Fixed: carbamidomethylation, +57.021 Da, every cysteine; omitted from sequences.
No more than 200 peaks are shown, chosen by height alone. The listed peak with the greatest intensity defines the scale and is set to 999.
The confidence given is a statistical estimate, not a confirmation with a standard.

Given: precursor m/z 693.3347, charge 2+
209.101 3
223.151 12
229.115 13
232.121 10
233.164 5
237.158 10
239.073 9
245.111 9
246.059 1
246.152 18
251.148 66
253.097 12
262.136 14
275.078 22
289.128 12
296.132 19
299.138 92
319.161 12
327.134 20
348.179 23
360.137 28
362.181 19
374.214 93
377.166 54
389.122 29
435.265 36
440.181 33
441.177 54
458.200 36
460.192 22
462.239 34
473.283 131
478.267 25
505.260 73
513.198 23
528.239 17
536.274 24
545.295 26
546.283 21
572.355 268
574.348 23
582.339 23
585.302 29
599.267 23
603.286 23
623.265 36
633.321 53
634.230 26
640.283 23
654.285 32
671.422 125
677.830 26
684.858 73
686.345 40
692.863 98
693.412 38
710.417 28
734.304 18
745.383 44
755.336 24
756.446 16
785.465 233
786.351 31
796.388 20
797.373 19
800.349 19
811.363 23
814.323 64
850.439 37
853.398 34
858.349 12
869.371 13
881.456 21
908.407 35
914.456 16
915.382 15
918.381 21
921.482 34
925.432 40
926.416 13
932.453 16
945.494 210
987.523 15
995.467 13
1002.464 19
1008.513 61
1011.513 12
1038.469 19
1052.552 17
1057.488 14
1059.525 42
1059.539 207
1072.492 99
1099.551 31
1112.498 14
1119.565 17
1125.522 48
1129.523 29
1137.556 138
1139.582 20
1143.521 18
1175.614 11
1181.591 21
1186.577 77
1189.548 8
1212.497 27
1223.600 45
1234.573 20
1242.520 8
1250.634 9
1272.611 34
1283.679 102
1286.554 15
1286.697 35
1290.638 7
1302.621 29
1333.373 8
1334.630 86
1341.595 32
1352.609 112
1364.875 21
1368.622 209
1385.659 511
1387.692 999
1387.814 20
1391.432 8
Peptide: YYNCNVVVQAR
Match confidence: 0.99
Lower-ranked matches: -
Molecular formula: C60H92N18O18S
Bonds covered: 7 of 10
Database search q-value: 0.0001
Protein match: Thrombospondin type-1 domain-containing protein 4 (THSD4, Q6ZMP0)
Species: Homo sapiens
Order not shown by the fragments: Q9-R11
Fragment matches:
299.138	a2
327.134	b2
374.214	y3
389.122	int(NCN)
441.177	b3
473.283	y4
572.355	y5
603.286	y10-NH3++
671.422	y6
785.465	y7
814.323	b6
945.494	y8
1059.539	y9
1385.659	precursor

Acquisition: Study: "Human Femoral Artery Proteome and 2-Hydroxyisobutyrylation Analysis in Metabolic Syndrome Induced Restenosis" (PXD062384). The sample under study is from Homo sapiens. The proteins had been digested by trypsin. What were the spectra measured on? timsTOF Pro. Charge deconvolution was applied to those fragments whose charge was readable.